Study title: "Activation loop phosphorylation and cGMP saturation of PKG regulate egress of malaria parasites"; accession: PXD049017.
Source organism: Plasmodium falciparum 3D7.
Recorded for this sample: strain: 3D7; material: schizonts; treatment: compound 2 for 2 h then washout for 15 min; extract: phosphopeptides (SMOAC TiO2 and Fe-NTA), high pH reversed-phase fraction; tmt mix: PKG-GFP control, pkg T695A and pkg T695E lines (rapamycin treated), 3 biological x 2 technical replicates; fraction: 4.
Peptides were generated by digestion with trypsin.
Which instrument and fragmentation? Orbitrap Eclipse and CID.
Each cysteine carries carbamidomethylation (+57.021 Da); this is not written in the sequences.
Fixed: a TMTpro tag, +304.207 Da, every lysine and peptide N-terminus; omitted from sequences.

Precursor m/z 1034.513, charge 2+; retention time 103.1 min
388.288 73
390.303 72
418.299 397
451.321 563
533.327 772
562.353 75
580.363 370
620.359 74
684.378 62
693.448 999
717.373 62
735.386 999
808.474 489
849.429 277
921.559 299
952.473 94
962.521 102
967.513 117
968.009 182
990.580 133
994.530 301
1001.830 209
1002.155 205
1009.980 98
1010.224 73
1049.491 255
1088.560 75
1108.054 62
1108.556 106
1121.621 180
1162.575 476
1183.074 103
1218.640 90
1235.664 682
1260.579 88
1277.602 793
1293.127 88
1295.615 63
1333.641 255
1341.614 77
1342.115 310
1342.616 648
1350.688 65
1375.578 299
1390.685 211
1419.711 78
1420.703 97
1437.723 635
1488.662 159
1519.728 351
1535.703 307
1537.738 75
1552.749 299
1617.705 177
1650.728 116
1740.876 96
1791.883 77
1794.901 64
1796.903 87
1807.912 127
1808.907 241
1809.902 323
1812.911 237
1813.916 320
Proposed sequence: IDSDNMS(ph)IDIEK
Chance of being right: 0.99
Molecular formula: C72[13C]14H145N16[15N]4O33PS; Monoisotopic mass: 2067.0092 Da; Cleavages seen: 11 of 11; Stretches of unproven order: none
Fragment annotation:
735.386	b4
693.448	y3
1277.602	b9-H3PO4
533.327	b2
1235.664	y8-H3PO4
1437.723	y10-H3PO4
451.321	y1
808.474	y4
1162.575	b8-H3PO4
418.299	b1
580.363	y2
1519.728	b11-H3PO4
1535.703	y10
1375.578	b9
1552.749	y11-H3PO4
921.559	y5
849.429	b5
1049.491	b7-H3PO4
1333.641	y8
1390.685	b10-H3PO4
1121.621	y7-H3PO4
1617.705	b11
1488.662	b10
990.580	y6-H3PO4
1650.728	y11
562.353	y2-H2O
1088.560	y6
620.359	b3
390.303	a1
1350.688	y9-H3PO4
717.373	b4-H2O